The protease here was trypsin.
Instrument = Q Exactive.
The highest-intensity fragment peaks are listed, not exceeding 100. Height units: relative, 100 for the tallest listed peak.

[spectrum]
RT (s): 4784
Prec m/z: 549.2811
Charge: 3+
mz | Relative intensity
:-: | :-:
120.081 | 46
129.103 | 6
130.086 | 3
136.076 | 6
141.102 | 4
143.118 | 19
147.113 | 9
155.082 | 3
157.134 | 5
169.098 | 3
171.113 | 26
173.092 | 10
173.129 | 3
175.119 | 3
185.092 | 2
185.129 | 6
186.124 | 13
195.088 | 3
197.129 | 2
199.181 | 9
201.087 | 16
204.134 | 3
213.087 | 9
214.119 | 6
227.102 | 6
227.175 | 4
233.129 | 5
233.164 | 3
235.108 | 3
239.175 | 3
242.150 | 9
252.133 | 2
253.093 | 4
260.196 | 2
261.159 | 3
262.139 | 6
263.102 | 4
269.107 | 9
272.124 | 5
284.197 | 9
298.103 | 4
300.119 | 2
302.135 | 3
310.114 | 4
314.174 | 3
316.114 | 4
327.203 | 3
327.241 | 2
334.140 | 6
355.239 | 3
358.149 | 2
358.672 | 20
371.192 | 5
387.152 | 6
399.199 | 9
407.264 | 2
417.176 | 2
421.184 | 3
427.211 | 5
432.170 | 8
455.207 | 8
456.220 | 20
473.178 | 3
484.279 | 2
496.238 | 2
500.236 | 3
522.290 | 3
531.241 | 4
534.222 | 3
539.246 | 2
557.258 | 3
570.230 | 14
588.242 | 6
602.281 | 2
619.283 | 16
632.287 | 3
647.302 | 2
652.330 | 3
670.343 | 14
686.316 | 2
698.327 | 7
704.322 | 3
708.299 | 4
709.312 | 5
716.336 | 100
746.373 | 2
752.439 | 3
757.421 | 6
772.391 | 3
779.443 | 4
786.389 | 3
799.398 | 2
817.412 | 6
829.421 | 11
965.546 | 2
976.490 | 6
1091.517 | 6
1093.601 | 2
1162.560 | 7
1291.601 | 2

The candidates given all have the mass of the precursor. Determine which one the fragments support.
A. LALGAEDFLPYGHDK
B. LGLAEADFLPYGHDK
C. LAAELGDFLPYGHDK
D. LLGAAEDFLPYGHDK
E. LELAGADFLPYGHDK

Result: B, LGLAEADFLPYGHDK.

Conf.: high
Marked peaks:
- 120.081: F immonium
- 129.103: y1-H2O
- 130.086: y1-NH3
- 136.076: Y immonium
- 143.118: a2
- 147.113: y1
- 157.134: internal LA-CO
- 171.113: b2
- 173.092: internal AE-CO
- 185.129: internal LA
- 195.088: internal GH
- 201.087: internal AE
- 233.164: internal FL-CO
- 235.108: internal DF-CO
- 242.150: internal GLA
- 253.093: internal HD
- 261.159: internal FL
- 262.139: y2
- 263.102: internal DF
- 272.124: internal AEA
- 284.197: b3
- 298.103: internal EAD-H2O
- 310.114: internal GHD
- 314.174: internal LAE
- 316.114: internal EAD
- 327.241: a4
- 334.140: internal ADF
- 355.239: b4
- 358.149: internal YGH
- 358.672: y6(2+)
- 371.192: internal GLAE
- 387.152: internal AEAD
- 399.199: y3
- 455.207: internal PYGH
- 456.220: y4
- 473.178: internal YGHD
- 484.279: b5
- 570.230: internal PYGHD
- 619.283: y5
- 652.330: b7-H2O
- 670.343: b7
- 698.327: y6-H2O
- 716.336: y6
- 799.398: b8-H2O
- 817.412: b8
- 829.421: y7
- 976.490: y8
- 1091.517: y9
- 1162.560: y10
- 1291.601: y11